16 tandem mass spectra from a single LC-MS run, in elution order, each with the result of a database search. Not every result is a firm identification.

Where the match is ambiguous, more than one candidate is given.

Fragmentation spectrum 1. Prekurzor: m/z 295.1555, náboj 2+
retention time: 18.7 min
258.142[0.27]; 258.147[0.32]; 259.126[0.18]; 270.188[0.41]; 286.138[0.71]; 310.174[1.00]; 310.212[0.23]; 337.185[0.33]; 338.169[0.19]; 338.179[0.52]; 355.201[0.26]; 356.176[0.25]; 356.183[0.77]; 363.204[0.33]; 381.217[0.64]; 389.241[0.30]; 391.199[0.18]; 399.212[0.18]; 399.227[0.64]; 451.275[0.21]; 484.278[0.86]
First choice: no reliable match

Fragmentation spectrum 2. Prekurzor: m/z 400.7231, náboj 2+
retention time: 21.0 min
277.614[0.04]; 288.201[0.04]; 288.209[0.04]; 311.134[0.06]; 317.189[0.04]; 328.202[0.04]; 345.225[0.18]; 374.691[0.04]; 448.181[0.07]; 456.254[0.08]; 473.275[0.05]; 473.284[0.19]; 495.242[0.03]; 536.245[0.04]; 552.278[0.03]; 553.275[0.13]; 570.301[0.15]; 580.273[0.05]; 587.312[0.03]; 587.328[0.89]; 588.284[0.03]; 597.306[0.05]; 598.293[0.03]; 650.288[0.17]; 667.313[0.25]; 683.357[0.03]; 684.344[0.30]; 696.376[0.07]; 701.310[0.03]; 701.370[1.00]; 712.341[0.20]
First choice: VNNQGLR [near certain]
Calculated mass: 799.4300 Da; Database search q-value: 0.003
Peaks accounted for: 288.201 y2 | 311.134 b3-NH3 | 328.202 y3-NH3 | 345.225 y3 | 456.254 y4-NH3 | 473.284 y4 | 570.301 y5-NH3 | 587.328 y5 | 684.344 y6-NH3 | 701.370 y6

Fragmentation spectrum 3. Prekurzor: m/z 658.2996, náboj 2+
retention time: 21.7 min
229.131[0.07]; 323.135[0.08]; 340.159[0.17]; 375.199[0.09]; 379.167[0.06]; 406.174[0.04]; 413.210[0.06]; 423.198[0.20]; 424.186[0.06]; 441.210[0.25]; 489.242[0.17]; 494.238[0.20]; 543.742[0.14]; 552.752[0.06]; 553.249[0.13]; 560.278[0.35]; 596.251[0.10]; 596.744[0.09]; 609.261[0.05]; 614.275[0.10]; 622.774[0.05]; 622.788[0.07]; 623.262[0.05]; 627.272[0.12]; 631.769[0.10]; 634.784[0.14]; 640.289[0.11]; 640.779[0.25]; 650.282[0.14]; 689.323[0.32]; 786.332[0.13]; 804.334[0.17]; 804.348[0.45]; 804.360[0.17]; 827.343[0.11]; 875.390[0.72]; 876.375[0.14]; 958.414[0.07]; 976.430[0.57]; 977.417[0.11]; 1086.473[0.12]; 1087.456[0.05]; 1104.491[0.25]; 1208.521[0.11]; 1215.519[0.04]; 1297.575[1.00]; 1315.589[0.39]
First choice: no peptide assigned

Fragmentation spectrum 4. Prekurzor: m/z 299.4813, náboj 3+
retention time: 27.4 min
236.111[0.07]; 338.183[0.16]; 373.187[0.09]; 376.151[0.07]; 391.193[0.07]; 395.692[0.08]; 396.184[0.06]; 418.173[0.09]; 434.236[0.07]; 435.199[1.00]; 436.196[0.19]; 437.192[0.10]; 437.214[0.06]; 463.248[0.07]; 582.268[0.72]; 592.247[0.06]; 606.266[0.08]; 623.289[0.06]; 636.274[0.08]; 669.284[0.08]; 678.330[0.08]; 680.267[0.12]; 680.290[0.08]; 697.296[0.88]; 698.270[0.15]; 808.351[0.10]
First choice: unassigned

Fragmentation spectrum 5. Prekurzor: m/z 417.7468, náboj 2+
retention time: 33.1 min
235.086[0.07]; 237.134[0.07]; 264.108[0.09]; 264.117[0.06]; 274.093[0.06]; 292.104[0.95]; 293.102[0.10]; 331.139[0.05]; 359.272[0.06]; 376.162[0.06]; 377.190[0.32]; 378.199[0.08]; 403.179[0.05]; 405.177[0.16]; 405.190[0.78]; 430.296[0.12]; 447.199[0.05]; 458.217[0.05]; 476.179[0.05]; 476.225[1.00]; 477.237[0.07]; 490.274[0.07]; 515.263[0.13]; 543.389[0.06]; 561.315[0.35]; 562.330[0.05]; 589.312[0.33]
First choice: no confident match

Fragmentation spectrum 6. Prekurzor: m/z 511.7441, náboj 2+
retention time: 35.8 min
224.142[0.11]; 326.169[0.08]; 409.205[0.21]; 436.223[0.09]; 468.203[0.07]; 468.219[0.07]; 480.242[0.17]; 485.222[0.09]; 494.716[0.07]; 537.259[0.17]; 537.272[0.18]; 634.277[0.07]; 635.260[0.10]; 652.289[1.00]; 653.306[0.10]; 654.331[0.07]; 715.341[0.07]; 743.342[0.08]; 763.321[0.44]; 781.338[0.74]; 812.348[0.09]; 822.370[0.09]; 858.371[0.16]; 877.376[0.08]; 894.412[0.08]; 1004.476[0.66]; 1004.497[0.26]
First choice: no peptide assigned

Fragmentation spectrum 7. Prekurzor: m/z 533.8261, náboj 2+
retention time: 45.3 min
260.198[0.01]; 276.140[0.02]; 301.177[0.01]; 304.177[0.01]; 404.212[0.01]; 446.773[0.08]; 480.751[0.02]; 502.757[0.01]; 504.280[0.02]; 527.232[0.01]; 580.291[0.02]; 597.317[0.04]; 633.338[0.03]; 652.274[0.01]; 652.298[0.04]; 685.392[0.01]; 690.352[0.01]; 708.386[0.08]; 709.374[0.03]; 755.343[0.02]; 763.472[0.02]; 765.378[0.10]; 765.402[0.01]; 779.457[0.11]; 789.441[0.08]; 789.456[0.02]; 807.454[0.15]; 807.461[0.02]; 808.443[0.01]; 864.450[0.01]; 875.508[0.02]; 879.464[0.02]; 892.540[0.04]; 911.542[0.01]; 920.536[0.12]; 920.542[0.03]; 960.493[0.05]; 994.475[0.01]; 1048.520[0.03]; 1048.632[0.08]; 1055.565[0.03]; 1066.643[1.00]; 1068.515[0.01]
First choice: FRFEKVIK [likely]
Peaks accounted for: 260.198 y2 | 304.177 b2 | 580.291 b4 | 708.386 b5 | 763.472 y6 | 779.457 a6 | 789.441 b6-H2O | 807.454 b6 | 892.540 a7 | 920.536 b7 | 1066.643 p

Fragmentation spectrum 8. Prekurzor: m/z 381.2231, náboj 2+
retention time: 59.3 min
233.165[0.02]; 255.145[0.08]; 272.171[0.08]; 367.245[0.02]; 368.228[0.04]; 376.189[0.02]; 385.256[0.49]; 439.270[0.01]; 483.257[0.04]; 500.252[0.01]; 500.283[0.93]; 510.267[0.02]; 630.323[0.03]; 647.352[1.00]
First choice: no peptide assigned

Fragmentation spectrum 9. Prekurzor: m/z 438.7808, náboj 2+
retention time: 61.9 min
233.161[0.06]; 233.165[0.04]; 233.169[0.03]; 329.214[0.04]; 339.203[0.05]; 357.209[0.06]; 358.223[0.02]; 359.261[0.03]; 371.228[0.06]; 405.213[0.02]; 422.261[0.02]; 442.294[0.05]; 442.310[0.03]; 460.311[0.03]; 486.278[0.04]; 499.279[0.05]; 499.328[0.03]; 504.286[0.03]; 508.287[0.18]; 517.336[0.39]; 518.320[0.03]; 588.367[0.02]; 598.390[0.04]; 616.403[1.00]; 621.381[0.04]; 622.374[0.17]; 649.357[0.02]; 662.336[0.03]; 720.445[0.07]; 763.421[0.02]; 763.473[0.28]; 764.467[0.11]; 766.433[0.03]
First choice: LFVGTVIK [very likely]
Calculated mass: 875.5480 Da; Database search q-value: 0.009; Protein match: Uncharacterized protein (PSV3_00297, A0AAF0AN79)
Peaks accounted for: 233.165 a2 | 359.261 y3 | 371.228 int GTVI | 405.213 int FVGT | 460.311 y4 | 499.328 y5-H2O | 517.336 y5 | 598.390 y6-H2O | 616.403 y6 | 763.473 y7

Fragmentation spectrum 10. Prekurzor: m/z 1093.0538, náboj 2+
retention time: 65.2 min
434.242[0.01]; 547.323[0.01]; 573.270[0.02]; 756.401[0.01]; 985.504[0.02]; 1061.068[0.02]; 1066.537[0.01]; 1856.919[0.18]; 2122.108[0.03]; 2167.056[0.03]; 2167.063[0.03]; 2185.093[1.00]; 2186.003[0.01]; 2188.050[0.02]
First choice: unknown

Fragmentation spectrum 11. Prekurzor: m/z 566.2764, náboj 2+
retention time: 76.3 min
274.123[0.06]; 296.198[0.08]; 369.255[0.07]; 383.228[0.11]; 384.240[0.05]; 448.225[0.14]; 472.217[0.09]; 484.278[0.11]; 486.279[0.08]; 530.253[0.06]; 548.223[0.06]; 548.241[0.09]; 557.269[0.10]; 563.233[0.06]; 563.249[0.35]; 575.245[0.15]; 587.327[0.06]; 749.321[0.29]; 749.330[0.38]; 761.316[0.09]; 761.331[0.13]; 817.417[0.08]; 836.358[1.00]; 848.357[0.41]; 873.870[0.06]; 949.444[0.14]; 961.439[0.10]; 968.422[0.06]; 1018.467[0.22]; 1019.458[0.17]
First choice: none found

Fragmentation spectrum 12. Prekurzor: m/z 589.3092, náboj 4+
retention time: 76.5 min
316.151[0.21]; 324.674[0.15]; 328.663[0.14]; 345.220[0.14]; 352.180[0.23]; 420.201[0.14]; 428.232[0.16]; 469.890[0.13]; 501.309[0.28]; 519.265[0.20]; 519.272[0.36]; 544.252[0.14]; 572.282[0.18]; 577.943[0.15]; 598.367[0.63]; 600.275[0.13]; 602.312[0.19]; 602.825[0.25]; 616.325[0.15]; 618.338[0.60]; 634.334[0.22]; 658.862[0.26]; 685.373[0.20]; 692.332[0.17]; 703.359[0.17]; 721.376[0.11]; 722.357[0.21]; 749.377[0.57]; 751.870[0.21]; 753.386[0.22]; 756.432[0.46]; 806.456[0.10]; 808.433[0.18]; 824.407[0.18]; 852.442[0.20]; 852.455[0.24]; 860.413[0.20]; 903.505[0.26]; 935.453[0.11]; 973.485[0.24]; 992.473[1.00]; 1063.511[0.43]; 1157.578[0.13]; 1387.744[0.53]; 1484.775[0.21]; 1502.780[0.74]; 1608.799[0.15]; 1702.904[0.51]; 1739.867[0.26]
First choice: no reliable match
A peptide near this m/z would explain some peaks: IAGWMVWSAR, 2+, precursor 588.80. Ions: 428.232 b4 | 519.265 y4 | 618.338 y5 | 749.377 y6 | 935.453 y7 | 992.473 y8 | 1063.511 y9

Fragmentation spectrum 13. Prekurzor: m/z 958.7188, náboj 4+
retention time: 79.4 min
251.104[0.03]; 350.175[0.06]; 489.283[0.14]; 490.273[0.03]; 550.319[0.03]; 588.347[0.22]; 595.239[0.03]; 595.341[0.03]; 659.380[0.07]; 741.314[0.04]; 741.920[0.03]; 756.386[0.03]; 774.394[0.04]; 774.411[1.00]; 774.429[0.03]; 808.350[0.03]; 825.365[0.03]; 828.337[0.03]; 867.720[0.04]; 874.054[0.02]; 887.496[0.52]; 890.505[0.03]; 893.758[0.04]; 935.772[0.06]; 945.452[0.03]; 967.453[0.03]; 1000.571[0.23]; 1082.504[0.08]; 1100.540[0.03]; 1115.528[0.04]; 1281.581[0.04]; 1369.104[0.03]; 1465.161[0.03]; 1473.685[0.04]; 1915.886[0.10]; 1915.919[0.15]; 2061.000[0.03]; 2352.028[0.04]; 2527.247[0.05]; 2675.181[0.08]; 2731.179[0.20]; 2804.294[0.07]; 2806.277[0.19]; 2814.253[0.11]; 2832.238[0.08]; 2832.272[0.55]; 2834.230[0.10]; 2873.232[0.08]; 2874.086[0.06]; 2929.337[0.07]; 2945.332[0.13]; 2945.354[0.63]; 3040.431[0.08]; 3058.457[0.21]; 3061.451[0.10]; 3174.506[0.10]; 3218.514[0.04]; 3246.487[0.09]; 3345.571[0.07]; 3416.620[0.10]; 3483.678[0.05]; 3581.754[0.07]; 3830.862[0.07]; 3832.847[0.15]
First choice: no reliable match

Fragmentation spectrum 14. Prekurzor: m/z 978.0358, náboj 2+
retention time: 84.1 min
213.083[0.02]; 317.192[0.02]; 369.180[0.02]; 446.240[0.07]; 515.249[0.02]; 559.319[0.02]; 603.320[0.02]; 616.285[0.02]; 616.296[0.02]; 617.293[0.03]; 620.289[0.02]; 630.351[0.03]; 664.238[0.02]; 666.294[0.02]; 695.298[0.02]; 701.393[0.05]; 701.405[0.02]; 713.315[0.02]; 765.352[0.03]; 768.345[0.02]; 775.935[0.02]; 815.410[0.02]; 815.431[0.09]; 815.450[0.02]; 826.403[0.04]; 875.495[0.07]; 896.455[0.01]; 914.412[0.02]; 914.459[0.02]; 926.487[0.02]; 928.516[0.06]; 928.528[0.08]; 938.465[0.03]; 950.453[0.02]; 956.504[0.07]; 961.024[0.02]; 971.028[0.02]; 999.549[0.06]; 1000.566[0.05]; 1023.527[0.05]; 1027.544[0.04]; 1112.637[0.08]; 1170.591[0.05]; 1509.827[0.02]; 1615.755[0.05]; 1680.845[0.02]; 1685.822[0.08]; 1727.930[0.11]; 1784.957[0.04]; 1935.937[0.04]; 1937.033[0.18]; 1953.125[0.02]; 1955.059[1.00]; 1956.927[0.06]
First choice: GISEQTNLLALNAAIEAAR [very likely]
Calculated mass: 1954.0484 Da; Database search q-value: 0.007
Peaks accounted for: 317.192 y3 | 369.180 b4-H2O | 446.240 y4 | 515.249 b5 | 559.319 y5 | 616.296 b6 | 630.351 y6 | 701.393 y7 | 713.315 b7-NH3 | 775.935 y15-H2O++ | 815.431 y8 | 826.403 b8-NH3 | 928.516 y9 | 956.504 b9 | 999.549 y10 | 1027.544 b10 | 1112.637 y11 | 1509.827 b15 | 1784.957 y17 | 1955.059 p
Another precursor seems to contribute: GNTYTFVFGSYLGAQTAR, 2+, precursor 976.99. Ions: 603.320 y6 | 1023.527 y10 | 1170.591 y11 | 1680.845 y15

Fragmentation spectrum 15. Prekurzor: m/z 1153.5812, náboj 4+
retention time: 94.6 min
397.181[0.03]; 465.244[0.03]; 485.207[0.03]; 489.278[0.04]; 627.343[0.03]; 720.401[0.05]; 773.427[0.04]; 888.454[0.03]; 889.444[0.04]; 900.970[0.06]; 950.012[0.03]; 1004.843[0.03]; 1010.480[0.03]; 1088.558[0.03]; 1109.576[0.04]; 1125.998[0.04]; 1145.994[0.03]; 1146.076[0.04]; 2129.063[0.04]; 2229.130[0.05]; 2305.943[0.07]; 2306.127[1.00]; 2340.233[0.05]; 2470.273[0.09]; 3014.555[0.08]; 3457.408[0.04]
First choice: LSLPKGTDLHSYC(+57.02)DSVLGQHPPYWDANQRNAILAAWFELQ [toss-up]
Peaks accounted for: 2306.127 b21

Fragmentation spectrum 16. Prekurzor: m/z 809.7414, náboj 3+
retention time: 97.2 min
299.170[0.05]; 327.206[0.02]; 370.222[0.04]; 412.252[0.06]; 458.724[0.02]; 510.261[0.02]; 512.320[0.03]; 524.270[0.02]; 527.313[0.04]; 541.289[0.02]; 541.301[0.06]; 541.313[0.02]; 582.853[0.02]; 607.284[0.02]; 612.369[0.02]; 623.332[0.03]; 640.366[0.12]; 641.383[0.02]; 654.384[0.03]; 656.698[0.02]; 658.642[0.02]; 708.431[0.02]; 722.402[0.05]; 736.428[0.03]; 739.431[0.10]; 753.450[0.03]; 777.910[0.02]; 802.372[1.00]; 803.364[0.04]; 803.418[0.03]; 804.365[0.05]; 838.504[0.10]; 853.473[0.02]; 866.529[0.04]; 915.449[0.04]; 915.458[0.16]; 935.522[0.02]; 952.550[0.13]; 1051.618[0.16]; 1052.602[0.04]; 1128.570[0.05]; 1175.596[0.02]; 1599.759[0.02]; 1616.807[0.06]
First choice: not identified

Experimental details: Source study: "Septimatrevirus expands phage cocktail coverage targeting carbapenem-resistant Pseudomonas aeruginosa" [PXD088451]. Septimatrevirus and Pbunavirus phages were isolated and characterized for host range against carbapenem-resistant Pseudomonas aeruginosa, cytotoxicity and cocktail stability. Proteomics was used to characterize a purified phage preparation (virion proteins); a single run is deposited. The digest was prepared with trypsin. Mass spectrometer: timsTOF HT.